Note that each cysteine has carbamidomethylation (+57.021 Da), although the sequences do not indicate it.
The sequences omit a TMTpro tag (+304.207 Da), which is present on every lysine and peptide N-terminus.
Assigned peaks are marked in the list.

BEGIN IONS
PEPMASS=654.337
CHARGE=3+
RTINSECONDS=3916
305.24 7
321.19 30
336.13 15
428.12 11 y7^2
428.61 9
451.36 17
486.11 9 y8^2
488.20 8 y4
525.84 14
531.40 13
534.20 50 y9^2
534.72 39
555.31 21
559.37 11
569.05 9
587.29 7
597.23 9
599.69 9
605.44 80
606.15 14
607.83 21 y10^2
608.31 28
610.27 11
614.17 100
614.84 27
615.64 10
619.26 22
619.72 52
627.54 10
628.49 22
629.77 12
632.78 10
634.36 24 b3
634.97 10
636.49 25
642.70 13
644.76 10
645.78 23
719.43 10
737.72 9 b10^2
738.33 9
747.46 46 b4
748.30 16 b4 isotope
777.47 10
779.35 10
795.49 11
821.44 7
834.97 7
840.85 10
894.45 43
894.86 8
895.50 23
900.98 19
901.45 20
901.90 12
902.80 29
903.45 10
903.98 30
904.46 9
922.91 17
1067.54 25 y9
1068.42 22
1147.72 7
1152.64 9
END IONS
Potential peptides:
1. EEAIFPDHDDTLVR, fairly confident
Chemical formula: C80[13C]7H134N20[15N]2O29
Calculated monoisotopic mass: 1959.9863 Da
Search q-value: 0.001
Precursor neutral mass: 1959.989 Da
Residues whose order the peaks leave open: E1-A3, H8-D10, T11-R14

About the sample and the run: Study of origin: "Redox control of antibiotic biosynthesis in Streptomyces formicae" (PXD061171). Organism(s): Streptomyces formicae. Sample details: material: whole-cell biomass; medium: SFM agar; time: 5 days growth. Enzyme used for proteolysis: trypsin. Run on Orbitrap Eclipse, fragmented with CID. Fragments were measured at unit resolution, so match them within 0.5 m/z.